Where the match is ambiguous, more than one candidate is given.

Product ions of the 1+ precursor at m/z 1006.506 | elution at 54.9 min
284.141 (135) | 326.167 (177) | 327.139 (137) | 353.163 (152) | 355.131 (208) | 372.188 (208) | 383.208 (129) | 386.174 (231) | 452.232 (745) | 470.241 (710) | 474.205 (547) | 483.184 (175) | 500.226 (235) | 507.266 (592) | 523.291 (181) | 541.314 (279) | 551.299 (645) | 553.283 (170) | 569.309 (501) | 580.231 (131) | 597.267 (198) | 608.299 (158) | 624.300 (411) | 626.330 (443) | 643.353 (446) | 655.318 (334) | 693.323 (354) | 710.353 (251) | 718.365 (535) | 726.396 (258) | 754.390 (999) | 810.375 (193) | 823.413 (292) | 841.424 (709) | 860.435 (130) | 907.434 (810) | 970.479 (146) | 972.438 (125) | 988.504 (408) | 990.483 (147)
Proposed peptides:
1) VPWSVGQSF - 0.99
Molecular formula: C48H67N11O13
Labelled peaks: [(284.141, "int(PW)"), (372.188, "int(SVGQ)"), (383.208, "b3"), (452.232, "b4-H2O"), (470.241, "b4"), (541.314, "a5"), (551.299, "b5-H2O"), (569.309, "b5"), (624.300, "y6"), (626.330, "b6"), (655.318, "int(PWSVGQ)"), (726.396, "a7"), (754.390, "b7"), (810.375, "y7"), (823.413, "b8-H2O"), (841.424, "b8"), (907.434, "y8")]

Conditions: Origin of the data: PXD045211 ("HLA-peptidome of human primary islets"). The sample was sourced from Homo sapiens. Recorded for this sample: material: pancreatic islets; clinical group: non-diabetic donor; treatment: none (untreated); extract: HLA class I-bound peptides (W6/32 immunoprecipitation). No protease digestion was performed before the peptides were measured. What were the spectra measured on? timsTOF SCP.